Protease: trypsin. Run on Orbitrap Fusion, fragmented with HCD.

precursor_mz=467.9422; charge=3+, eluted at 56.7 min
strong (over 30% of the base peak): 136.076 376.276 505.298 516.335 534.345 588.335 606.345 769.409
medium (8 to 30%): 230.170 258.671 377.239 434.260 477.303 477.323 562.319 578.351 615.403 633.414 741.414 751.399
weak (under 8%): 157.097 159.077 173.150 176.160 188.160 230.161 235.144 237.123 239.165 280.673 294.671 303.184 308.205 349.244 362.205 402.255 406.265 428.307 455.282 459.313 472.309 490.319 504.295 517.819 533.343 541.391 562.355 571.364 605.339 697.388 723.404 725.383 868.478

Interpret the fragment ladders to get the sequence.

In neutral form, the 3+ precursor at m/z 467.9422 has a mass of 1400.805 Da.

y-ion ladder, read starting at the C-terminus, from H2O plus a proton (19.018):
y1 376.276: +357.258 = K(+229.16)
y2 477.323: +101.047 = T
y3 534.345: +57.022 = G
y4 633.414: +99.069 = V
Going from the last y ion to the whole peptide (MH+): 768.40 = an unresolved gap

b series, reading in from the N-terminus, initial value a proton (1.007):
b1 377.239: +376.232 = F with the terminal +229.16
b2 434.260: +57.021 = G
b3 505.298: +71.038 = A
b4 606.345: +101.047 = T
b5 769.409: +163.064 = Y
b6 868.478: +99.069 = V
What remains between the final b ion and the whole peptide (MH+, less water)? 515.32 = an unresolved gap

The spectrum matches (tmt)-FGATYVGTK(tmt), whose calculated mass is 1400.807 Da.

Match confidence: firm, 99%
Identified fragments:
imm Y	136.076
int VG	157.097
int GT	159.077
y2-H2O++	230.161
intact tag	230.170
y2++	239.165
y3-H2O++	258.671
y4-H2O++	308.205
a1	349.244
y1	376.276
b1	377.239
a2	406.265
b2	434.260
y2-H2O	459.313
a3	477.303
y2	477.323
y8-H2O++	504.295
b3	505.298
y3-H2O	516.335
y3	534.345
a4	578.351
b4-H2O	588.335
b4	606.345
y4-H2O	615.403
y4	633.414
a5	741.414
b5-H2O	751.399
b5	769.409
b6	868.478